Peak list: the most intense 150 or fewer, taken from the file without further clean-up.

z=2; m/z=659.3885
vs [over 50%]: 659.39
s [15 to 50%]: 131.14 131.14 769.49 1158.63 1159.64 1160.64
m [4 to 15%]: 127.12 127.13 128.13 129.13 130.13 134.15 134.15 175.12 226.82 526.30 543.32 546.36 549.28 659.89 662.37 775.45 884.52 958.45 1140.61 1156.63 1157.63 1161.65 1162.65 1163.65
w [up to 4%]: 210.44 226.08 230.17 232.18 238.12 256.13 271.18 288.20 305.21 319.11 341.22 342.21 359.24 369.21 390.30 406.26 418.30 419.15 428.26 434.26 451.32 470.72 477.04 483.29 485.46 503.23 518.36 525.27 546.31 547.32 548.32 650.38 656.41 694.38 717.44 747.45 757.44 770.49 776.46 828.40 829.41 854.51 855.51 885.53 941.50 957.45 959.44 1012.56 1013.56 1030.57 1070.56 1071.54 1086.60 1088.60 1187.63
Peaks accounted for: reporter 127.12, reporter 127.13, reporter 128.13, reporter 129.13, reporter 130.13, reporter 131.14, reporter 131.14, reporter 134.15, reporter 134.15, y1 175.12, internal-PSA-H2O 238.12, internal-PSA 256.13, y2-NH3 271.18, y2 288.20, cleaved tag 305.21, y3-NH3 342.21, y3 359.24, internal-IPSA 369.21, a1 406.26, y4-H2O 428.26, b1 434.26, y5-NH3 526.30, y5 543.32, b2 549.28, prec-H2O 2+ 650.38, y6 656.41, prec 2+ 659.39, prec 2+ isotope 659.89, b3 662.37, a4 747.45, b4-H2O 757.44, y7 769.49, y7 isotope 770.49, b4 775.45, b4 isotope 776.46, y8 884.52, y8 isotope 885.53, b7-H2O 1012.56, b7 1030.57
Best match: [TMTpro]-EDLIPSALR - 99%
Chemical formula: C52[13C]7H101N13[15N]2O18
Monoisotopic mass: 1316.7625 Da
Mass error: -0.0 ppm
Intensity explained: 63%
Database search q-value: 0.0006
From protein: PilZ domain-containing protein (Bd3737, Q6MH26)
Organism: Bdellovibrio bacteriovorus
Neutral mass: 1316.762 Da
Stretches of unproven order: P5-S6

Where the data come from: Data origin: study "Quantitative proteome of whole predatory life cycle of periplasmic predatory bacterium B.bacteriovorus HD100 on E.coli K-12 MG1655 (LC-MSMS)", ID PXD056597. Species of origin: Bdellovibrio bacteriovorus HD100. The sample: strain: HD100 and K-12 MG1655; material: cell pellet; genotype: wild type; medium: Ca/HEPES buffer. Peptides were produced with trypsin as the protease. For these measurements the instrument was Orbitrap Fusion Lumos.